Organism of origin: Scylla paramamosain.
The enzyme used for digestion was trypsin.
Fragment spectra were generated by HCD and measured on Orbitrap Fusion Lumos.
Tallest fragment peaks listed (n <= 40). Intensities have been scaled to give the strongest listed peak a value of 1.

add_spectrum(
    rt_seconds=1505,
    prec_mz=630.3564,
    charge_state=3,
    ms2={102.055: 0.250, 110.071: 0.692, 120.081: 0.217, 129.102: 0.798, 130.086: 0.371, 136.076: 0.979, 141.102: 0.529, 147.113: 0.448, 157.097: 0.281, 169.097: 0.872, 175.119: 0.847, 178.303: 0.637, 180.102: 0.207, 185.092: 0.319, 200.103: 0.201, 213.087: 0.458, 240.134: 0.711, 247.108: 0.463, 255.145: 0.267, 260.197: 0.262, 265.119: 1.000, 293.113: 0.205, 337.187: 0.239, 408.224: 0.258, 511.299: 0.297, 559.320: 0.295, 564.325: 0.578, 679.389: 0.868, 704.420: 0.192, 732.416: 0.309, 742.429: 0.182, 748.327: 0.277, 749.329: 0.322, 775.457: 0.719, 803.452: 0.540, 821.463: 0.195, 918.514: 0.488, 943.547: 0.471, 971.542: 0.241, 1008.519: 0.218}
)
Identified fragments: 175.119 y1, 240.134 int PAA, 255.145 y2-17, 337.187 int PAAP, 408.224 int PAAPA, 511.299 y5, 564.325 b6, 679.389 y7, 704.420 a8, 732.416 b8, 775.457 a9, 803.452 b9, 821.463 y9, 918.514 y10, 943.547 a11, 971.542 b11
Suggested sequence: RPAAPAPAAPAPAAPAPAAPR (confidence 0.90)
Molecular formula: C85H137N27O22; Calculated mass: 1888.0431 Da; Share of listed intensity explained: 41%; Bonds covered: 8 of 20; Source protein: Uncharacterized protein (O3P69_020269, A0AAW0TKJ5); Location: 647-667; Order not fixed by the main ion series: R1-A6, P7-A8, P10-A11, P15-A16, P17-P20